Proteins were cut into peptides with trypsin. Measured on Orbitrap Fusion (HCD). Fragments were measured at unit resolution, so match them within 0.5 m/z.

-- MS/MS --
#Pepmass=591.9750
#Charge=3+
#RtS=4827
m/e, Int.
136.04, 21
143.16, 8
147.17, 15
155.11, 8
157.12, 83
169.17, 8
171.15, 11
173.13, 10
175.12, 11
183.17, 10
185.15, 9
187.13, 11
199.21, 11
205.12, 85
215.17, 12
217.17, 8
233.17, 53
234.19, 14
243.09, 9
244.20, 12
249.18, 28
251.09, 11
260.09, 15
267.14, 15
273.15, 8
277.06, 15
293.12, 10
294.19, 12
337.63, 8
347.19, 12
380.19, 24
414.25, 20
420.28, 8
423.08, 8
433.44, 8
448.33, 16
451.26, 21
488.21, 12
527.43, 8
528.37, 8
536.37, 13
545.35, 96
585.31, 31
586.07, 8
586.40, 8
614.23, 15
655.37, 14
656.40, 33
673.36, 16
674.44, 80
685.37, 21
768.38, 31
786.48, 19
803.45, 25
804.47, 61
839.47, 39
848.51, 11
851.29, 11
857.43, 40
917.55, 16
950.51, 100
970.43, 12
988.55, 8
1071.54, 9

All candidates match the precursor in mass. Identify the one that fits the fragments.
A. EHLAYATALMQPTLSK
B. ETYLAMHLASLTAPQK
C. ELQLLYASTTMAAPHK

The answer is A. Looking at matched b and y ions, we get 19 for A, 2 for B and 2 for C.

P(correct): 0.99
Explained peaks:
- 147.17: y1
- 234.19: y2
- 347.19: y3
- 448.33: y4
- 545.35: y5
- 273.15: y5(2+)
- 673.36: y6
- 804.47: y7
- 917.55: y8
- 988.55: y9
- 267.14: b2
- 380.19: b3
- 451.26: b4
- 614.23: b5
- 685.37: b6
- 857.43: b8
- 217.17: y2-17
- 656.40: y6-17
- 536.37: y10-18(2+)
- 249.18: b2-18
- 768.38: b7-18
- 839.47: b8-18
- 420.28: b8-18(2+)
- 786.48: b7 or y7-18
- 136.04: immonium Y